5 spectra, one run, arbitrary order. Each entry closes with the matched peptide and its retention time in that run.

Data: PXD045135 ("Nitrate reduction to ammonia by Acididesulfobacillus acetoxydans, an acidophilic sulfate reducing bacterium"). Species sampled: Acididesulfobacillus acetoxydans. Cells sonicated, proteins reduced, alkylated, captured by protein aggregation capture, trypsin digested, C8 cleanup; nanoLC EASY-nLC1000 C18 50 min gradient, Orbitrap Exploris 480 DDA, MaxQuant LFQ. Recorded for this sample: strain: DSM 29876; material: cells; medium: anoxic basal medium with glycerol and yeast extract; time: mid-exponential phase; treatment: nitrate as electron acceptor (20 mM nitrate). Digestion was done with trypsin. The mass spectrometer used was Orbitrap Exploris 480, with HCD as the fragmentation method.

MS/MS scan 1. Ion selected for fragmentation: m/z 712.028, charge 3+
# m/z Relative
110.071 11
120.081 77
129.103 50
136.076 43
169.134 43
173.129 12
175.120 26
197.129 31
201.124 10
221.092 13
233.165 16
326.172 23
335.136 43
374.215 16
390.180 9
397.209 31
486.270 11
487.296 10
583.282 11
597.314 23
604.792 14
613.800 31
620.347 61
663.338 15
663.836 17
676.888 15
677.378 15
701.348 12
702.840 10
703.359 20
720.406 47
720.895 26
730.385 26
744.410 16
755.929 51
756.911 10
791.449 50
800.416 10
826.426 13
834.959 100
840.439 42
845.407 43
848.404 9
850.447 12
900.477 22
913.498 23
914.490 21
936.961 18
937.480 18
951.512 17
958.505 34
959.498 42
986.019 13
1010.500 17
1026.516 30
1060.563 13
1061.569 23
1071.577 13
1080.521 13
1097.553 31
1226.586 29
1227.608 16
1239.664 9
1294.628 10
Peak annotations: 175.12 [y1 +R], 744.41 [y7], 620.35 [y12^2+], 676.89 [y13^2+ +I], 720.41 [y14^2+ +S], 755.93 [y15^2+ +A], 791.45 [y16^2+ +A], 834.96 [y17^2+ +S], 900.48 [y18^2+ +M], 986.02 [y20^2+ +GN], 221.09 [b2 +YG], 335.14 [b3 +N], 136.08 [imm. Y]
Assignment: YGNMSAASIPVALDEAVRGGR (high, 90%)
Further peaks fit a co-eluting peptide: LVKEDSAGLFIIDNELAQR, charge 3, m/z 711.06; its peaks: 374.22 [y3], 730.39 [y6], 800.42 [b8], 913.50 [b9], 958.51 [y8], 1071.58 [y9]
Elution time: 32.4 minutes

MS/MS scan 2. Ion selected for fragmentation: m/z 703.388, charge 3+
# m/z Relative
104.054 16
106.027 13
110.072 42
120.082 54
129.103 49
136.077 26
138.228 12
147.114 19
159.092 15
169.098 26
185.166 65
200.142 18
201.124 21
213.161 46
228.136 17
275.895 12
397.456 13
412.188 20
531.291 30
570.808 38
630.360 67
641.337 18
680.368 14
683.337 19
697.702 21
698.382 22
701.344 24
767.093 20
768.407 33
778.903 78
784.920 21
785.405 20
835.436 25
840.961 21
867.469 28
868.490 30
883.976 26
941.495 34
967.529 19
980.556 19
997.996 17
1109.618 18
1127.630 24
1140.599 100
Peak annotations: 147.11 [y1 +K], 768.41 [y7], 867.47 [y8 +V], 980.56 [y9 +L], 1127.63 [y10 +F], 778.90 [y14^2+], 835.44 [y15^2+ +L], 883.98 [y16^2+ +P], 213.16 [b2 +VL], 129.10 [y1-18], 1109.62 [y10-18], 185.17 [a2], 697.70 [parent-17^3+], 104.05 [imm. M], 110.07 [imm. H], 120.08 [imm. F]
Assignment: VLEPLPNAM[Oxidation]FLVELANGHK (high, 90%)
Elution time: 39.1 minutes

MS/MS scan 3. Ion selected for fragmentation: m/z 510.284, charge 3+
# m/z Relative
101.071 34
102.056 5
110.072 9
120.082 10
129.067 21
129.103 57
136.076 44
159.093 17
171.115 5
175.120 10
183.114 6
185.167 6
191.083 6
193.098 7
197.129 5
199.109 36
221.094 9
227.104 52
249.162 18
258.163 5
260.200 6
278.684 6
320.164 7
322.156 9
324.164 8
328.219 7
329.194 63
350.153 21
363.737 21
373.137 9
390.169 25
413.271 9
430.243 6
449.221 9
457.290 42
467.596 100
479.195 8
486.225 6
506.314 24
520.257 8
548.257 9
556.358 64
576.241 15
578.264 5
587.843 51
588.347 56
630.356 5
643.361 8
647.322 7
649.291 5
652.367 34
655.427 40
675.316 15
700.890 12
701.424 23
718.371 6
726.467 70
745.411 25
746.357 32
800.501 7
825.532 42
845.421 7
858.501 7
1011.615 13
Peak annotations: 175.12 [y1 +R], 329.19 [y3 +PG], 457.29 [y4 +K], 556.36 [y5 +V], 278.68 [y5^2+], 655.43 [y6 +V], 328.22 [y6^2+], 726.47 [y7 +A], 363.74 [y7^2+], 825.53 [y8 +V], 413.27 [y8^2+], 1011.62 [y9 +W], 506.31 [y9^2+], 587.84 [y10^2+ +Y], 652.37 [y11^2+ +E], 700.89 [y12^2+ +P], 467.60 [y12^3+], 129.07 [b2 +GA], 643.36 [y11-18^2+], 101.07 [a2], 171.12 [int(VA)], 199.11 [int(PE-28)], 227.10 [int(PE)], 322.16 [int(YW-28)], 350.15 [int(YW)], 390.17 [int(PEY)], 449.22 [int(YWV)], 479.20 [int(EYW)], 520.26 [int(YWVA)], 578.26 [int(EYWV)], 675.32 [int(PEYWV)], 746.36 [int(PEYWVA)], 102.06 [imm. E], 136.08 [imm. Y], 159.09 [imm. W], 588.35 [y10^2+ iso1]
Assignment: GAPEYWVAVVKPGR (very high, 99%)
Elution time: 26.0 minutes

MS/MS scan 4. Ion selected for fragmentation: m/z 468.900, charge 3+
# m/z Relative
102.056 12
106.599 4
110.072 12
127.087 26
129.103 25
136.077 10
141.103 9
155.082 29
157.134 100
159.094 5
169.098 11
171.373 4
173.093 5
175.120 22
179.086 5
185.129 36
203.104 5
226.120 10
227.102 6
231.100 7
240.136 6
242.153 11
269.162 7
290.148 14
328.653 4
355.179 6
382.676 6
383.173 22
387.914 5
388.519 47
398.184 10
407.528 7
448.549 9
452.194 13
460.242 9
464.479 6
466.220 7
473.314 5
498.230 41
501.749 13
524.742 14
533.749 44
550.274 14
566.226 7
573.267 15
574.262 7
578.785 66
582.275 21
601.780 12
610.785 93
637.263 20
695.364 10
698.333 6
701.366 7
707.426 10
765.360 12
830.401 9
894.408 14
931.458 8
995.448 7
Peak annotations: 175.12 [y1 +R], 290.15 [y2 +D], 566.23 [y4 +M[Oxidation]E], 637.26 [y5 +A], 765.36 [y6 +K], 894.41 [y7 +E], 995.45 [y8 +T], 498.23 [y8^2+], 533.75 [y9^2+ +A], 582.28 [y10^2+ +P], 388.52 [y10^3+], 610.79 [y11^2+ +G], 407.53 [y11^3+], 185.13 [b2 +AL], 242.15 [b3 +G], 701.37 [y6-64], 830.40 [y7-64], 931.46 [y8-64], 501.75 [y9-64^2+], 524.74 [y9-18^2+], 550.27 [y10-64^2+], 573.27 [y10-18^2+], 578.79 [y11-64^2+], 601.78 [y11-18^2+], 157.13 [a2], 127.09 [int(GP-28)], 141.10 [int(PA-28)], 155.08 [int(GP)], 169.10 [int(PA)], 173.09 [int(AT)], 203.10 [int(TE-28)], 226.12 [int(GPA)], 231.10 [int(TE)], 102.06 [imm. E]
Assignment: ALGPATEKAM[Oxidation]EDR (very high, 99%)
Elution time: 6.8 minutes

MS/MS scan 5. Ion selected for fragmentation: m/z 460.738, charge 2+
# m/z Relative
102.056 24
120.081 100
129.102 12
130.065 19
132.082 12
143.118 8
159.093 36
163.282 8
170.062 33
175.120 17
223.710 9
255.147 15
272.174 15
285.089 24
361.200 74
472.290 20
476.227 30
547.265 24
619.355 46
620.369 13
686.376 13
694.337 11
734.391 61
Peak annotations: 175.12 [y1 +R], 272.17 [y2 +P], 472.29 [y4 +SI], 619.36 [y5 +F], 734.39 [y6 +D], 255.15 [y2-17], 120.08 [imm. F], 159.09 [imm. W]
Assignment: WDFSIPR (very high, 99%)
Elution time: 30.6 minutes